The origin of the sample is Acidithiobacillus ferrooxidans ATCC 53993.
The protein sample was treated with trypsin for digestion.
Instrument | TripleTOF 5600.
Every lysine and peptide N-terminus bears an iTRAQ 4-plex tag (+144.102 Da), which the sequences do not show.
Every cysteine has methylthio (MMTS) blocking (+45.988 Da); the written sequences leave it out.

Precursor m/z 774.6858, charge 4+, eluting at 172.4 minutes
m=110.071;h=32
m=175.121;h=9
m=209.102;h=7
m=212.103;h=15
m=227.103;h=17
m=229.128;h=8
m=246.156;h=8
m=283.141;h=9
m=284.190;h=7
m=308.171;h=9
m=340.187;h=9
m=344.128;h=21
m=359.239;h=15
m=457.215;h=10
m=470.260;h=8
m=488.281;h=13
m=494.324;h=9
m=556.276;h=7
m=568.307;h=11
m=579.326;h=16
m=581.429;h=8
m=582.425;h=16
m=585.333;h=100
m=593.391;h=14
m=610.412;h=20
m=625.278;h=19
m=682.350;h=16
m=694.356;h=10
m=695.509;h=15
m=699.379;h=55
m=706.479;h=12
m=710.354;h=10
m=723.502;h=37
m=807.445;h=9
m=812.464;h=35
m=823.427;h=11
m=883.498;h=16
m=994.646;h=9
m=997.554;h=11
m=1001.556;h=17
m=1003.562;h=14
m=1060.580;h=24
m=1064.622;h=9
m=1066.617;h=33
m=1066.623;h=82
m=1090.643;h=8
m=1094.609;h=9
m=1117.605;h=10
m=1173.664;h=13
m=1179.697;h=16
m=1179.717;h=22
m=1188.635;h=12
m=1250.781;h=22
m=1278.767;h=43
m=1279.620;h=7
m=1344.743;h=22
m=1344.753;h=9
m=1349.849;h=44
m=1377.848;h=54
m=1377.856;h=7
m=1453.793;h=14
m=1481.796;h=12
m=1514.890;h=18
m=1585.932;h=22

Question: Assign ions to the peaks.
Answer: 175.121 y1 +R | 246.156 y2 +A | 359.239 y3 +I | 488.281 y4 +E | 585.333 y5 +P | 699.379 y6 +N | 812.464 y7 +L | 883.498 y8 +A | 997.554 y9 +N | 1094.609 y10 +P | 610.412 b4 | 723.502 b5 +I | 1066.617 b8 +PMD | 1179.697 b9 +I | 1278.767 b10 +V | 1377.848 b11 +V | 1514.890 b12 +H | 1585.932 b13 +A | 1001.556 b17 2+ | 229.128 y2-NH3 | 568.307 y5-NH3 | 682.350 y6-NH3 | 494.324 b3-NH3 | 593.391 b4-NH3 | 706.479 b5-NH3 | 1250.781 a10 | 1349.849 a11 | 209.102 internal HA | 212.103 internal PN | 227.103 internal PE | 283.141 internal PNA | 308.171 internal VHA | 340.187 internal PEI | 344.128 internal PMD | 556.276 internal PMDIV | 110.071 imm. H

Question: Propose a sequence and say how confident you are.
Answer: RPIVIPMDIVVHAIGMDPNALNPEIAR
ID confidence: confident